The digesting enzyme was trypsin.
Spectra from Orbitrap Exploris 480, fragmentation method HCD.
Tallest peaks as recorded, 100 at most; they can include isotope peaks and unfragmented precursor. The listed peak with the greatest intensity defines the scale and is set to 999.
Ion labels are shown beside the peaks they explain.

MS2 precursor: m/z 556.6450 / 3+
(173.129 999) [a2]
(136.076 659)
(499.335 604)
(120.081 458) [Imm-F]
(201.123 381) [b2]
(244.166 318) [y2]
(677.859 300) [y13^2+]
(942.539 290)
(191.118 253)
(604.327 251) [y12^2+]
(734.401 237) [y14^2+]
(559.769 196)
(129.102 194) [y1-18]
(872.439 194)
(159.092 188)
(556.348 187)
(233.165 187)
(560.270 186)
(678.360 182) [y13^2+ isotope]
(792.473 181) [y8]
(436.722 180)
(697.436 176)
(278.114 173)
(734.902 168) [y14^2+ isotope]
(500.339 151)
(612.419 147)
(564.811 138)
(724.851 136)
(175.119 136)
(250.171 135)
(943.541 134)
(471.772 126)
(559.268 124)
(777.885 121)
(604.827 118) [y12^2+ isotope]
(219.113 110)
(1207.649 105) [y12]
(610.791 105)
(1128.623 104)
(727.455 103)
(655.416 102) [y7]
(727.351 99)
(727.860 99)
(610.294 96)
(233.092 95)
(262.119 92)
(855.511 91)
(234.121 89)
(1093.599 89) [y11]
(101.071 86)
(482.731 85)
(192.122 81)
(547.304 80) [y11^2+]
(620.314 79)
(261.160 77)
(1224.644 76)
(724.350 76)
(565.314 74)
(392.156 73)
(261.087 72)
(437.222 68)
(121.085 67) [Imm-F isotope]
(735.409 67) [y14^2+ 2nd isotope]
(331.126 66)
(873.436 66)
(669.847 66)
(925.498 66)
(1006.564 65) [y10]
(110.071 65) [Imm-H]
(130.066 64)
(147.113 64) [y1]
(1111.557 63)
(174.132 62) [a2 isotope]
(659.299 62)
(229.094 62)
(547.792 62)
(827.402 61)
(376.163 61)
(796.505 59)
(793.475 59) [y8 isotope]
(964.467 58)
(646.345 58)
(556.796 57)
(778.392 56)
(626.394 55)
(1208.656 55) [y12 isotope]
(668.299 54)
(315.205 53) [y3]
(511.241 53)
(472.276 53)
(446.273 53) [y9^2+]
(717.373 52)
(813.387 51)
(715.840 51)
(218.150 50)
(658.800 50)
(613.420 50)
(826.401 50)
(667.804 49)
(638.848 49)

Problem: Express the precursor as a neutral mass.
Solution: Multiplying (m/z − 1.00728) by 3 gives a neutral mass of 1666.913 Da.

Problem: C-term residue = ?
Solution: Lysine, i.e. K.

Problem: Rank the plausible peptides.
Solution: TVLFNSDVHVGLAAPK (prob. 0.99)
Likely also present: YNNFWSQDIPVKR [z=3] - 175.12 = y1; 278.11 = b2; 392.16 = b3; 499.34 = y4; 612.42 = y5; 855.51 = y7; 942.54 = y8; 1128.62 = y9